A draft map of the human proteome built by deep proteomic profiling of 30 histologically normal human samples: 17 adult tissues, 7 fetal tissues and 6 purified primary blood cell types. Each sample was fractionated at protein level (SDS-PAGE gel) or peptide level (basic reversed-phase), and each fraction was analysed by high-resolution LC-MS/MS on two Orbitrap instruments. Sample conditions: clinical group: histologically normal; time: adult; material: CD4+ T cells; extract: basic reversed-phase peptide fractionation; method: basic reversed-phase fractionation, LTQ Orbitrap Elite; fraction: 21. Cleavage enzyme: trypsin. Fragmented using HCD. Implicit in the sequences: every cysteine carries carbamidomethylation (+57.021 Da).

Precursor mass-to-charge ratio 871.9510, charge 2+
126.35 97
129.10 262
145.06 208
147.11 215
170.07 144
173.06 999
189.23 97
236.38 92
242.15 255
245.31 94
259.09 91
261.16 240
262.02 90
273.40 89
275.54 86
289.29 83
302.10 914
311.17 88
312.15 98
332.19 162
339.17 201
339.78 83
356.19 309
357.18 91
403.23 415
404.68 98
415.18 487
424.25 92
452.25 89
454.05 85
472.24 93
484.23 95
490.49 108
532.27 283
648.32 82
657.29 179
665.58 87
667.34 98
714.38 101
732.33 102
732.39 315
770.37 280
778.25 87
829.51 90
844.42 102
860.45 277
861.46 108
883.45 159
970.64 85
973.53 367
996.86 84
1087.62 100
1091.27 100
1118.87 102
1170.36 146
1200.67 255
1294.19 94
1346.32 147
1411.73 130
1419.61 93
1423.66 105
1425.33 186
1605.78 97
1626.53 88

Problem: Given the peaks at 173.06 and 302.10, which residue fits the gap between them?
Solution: The separation is 129.04, consistent with glutamate (E) at residue mass 129.04.

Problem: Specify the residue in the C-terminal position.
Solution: It is lysine (K).

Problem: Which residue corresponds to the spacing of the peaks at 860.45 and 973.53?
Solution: The distance between the peaks is 113.08, which fits the residue mass of leucine or isoleucine (L/I), 113.08.

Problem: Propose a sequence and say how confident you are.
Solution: [Carbamyl]-EELQNLIQSLEAANK (near certain)

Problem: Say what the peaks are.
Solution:
y1-H2O 129.10
a1 145.06
y1 147.11
b1 173.06
int. LQ 242.15
y2 261.16
b2 302.10
y3 332.19
int. LQN 356.19
y4 403.23
b3 415.18
y5 532.27
b5 657.29
y7-H2O 714.38
y7 732.39
b6 770.37
y8 860.45
b7 883.45
y9 973.53
y11 1200.67

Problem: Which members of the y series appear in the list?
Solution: y1, y2, y3, y4, y5, y7, y8, y9 and y11.